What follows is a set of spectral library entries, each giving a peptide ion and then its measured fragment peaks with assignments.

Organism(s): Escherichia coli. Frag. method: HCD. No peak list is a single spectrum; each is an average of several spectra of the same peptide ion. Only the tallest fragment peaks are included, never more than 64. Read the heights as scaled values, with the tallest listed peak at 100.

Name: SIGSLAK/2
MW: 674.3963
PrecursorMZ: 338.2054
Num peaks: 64
104.053 7
110.071 3
112.087 4
113.071 4
115.087 4
116.071 3
120.081 7
127.087 51
128.107 5
129.102 42 y1-H2O
130.086 5 y1-NH3
136.076 11
141.065 6
143.118 3
145.097 55
147.113 12 y1
157.133 7
158.092 24
169.134 4
171.112 3
173.092 28
173.128 100 a2
175.091 28
175.118 59
185.128 3
186.088 6
199.180 6
201.123 9 b2
203.085 5
206.092 9
218.150 10 y2
237.123 5
240.134 9 b3-H2O
242.186 3
248.160 7
275.207 6
286.152 3
287.134 4
288.202 6
289.131 3
303.146 4
304.160 5
306.158 5
320.170 3
321.155 24
329.181 4 int(GSLA)
359.239 3
362.202 6
377.195 22
414.234 3
417.246 4
445.313 8
457.277 3 y5-H2O
460.256 3
474.266 72
475.285 50 y5
488.283 2
490.280 17
502.330 62
543.321 6
560.337 47
571.302 5
588.370 3 y6
605.305 10
Estimated confidence: 98%

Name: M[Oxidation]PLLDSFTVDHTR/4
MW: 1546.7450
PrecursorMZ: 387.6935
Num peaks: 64
171.112 3
175.119 19 y1
176.106 2
178.053 18
183.112 4
183.149 35
185.165 3
197.129 3
199.107 2
199.180 4
201.123 4
204.133 2
207.113 3 y3²⁺
207.992 4
210.025 26
211.144 22
221.128 3
227.175 3
228.134 4
229.117 5
235.143 3
242.150 9
244.164 4
247.107 7
261.156 2
275.102 5
276.166 3 y2
324.227 4 int(PLL)
339.167 4
342.203 2 int(LLD)
364.688 3 y6²⁺
375.167 3
403.161 11
409.217 2
413.226 15 y3
439.258 8 int(PLLD)
481.736 3 y8²⁺
502.225 2
526.290 3 int(PLLDS)
528.250 15 y4
530.244 2 y9-H2O²⁺
539.251 3 y9²⁺
590.292 4
595.790 6 y10²⁺
606.341 21
606.864 10
607.318 100
627.323 10 y5
644.370 3
650.342 2
700.859 3 y12²⁺
728.368 10 y6
736.900 2
775.404 3
846.446 2
857.425 7 y7-H2O
858.406 2 y7-NH3
875.432 5 y7
959.523 3
962.468 8 y8
1077.499 10 y9
1190.576 6 y10
1673.771 2
2393.985 3
Estimated confidence: 99%

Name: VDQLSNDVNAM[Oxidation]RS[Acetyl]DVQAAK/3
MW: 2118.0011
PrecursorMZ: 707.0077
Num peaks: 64
147.113 17 y1
161.074 9
169.097 13
169.133 8
175.119 5
187.072 6
187.108 19 a2
189.069 6
197.128 13
202.082 13
214.155 11
215.103 30 b2
218.150 17 y2
232.129 9
242.150 6
244.093 32
246.091 5
289.187 14 y3
303.177 4
312.155 5
315.166 7 a3
317.109 8 int(SND)
343.161 68 b3
357.176 7 int(DQL)
393.213 6
417.245 4 y4
428.251 4 a4
456.247 7 b4
488.294 4
514.778 39
516.315 14 y5
528.325 10
531.205 6
572.294 20
594.632 17
621.828 24
671.312 7 b12-H2O²⁺
675.315 6
678.848 8
679.341 15
701.406 5
727.849 6
736.362 22
764.867 4
770.873 11
772.353 4 b7
773.376 11
779.878 100
827.411 7
836.420 48
882.442 4
891.443 10
891.938 15
900.451 11
940.466 6
948.955 5
957.963 18
976.464 6
1028.549 20
1043.437 4
1077.506 6
1094.591 5
1143.577 10
1412.645 4
Estimated confidence: 99%